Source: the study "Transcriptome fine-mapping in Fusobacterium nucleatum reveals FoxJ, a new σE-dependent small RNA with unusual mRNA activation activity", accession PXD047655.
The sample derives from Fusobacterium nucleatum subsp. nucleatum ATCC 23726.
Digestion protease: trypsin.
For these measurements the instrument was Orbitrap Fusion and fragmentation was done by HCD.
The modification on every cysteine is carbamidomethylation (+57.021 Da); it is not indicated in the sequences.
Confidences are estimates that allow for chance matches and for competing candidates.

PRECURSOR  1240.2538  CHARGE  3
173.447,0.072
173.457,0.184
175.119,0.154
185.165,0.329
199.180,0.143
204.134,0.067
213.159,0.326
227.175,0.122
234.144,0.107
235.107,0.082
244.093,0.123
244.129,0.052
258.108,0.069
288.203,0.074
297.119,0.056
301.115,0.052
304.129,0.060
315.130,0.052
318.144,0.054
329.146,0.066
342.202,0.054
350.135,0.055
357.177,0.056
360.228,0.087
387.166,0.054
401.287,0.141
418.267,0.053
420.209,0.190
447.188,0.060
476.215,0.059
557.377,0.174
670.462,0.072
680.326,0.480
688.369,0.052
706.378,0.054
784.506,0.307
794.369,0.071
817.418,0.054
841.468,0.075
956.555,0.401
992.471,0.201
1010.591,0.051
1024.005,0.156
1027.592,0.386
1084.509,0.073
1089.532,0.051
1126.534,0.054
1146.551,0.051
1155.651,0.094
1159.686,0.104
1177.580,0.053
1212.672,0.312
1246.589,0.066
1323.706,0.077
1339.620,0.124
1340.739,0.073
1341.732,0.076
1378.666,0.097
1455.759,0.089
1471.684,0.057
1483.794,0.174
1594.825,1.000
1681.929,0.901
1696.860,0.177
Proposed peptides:
1. IVFSSTAATYGEAENMPILETDRTEPTNPYGESK, probable, 90%
Chemical formula: C161H248N40O59S
Calculated monoisotopic mass: 3717.7356 Da
Matched intensity: 32%
Cleavages seen: 15 of 33
Source protein: UDP-glucose 4-epimerase (galE, D5RCY1)
Measured neutral mass: 3717.740 Da
Annotated peaks:
mz,ion
680.326,y6
185.165,a2
213.159,b2
992.471,y9
420.209,y4
1024.005,y18++
1339.620,y24++
234.144,y2
1378.666,y12
360.228,b3
794.369,y7
258.108,GEA internal
1246.589,y22++
447.188,PYGE internal
476.215,TNPY internal
1471.684,y26++
297.119,AEN-H2O internal
350.135,YGE internal
706.378,b7
318.144,PYG internal
315.130,AEN internal
688.369,b7-H2O
244.129,TAA internal
1089.532,y19++
1146.551,y20++